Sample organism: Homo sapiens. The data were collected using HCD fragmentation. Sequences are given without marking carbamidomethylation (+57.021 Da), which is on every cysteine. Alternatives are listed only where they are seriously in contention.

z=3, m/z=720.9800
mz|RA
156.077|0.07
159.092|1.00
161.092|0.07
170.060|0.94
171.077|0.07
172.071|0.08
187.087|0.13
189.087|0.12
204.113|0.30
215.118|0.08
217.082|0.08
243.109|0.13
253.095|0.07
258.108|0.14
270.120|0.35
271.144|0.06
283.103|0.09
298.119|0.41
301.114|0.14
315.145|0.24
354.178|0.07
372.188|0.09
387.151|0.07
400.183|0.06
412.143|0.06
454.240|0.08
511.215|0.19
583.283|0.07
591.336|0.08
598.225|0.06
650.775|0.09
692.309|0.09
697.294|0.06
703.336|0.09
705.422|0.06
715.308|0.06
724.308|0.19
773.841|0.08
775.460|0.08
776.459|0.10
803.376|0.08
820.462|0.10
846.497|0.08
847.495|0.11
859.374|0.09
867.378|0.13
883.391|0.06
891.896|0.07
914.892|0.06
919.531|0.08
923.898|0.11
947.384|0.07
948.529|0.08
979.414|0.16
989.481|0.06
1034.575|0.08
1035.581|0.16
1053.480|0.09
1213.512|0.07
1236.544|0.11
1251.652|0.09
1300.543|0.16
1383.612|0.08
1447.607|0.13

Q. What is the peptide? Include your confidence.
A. WQEGNVFSCSVM[Oxidation]HEALHN (confidence 99%)

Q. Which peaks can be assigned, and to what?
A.
ion	m/z
y2	270.120
y4	454.240
y5	583.283
y7	867.378
y9	1053.480
y10	1213.512
y11	1300.543
y11++	650.775
y12	1447.607
y12++	724.308
y13++	773.841
y15++	859.374
y16++	923.898
b2	315.145
y2-NH3	253.095
y7-CH4SO	803.376
y9-CH4SO	989.481
y11-CH4SO	1236.544
y12-CH4SO	1383.612
y12-CH4SO++	692.309
y16-CH4SO++	891.896
y16-H2O++	914.892
y17-NH3++	979.414
b2-NH3	298.119
b5-NH3	598.225
b6-NH3	697.294
precursor-NH3+++	715.308
int GN	172.071
int QE	258.108
int EGN-H2O	283.103
int EGN	301.114
int EGNV	400.183
imm. W	159.092

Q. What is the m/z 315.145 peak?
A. mz=315.145; ion=b2; description=the first 2 residues (WQ), charge 1+

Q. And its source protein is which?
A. Immunoglobulin heavy constant gamma 4 (IGHG4, P01861), residues 297 to 314.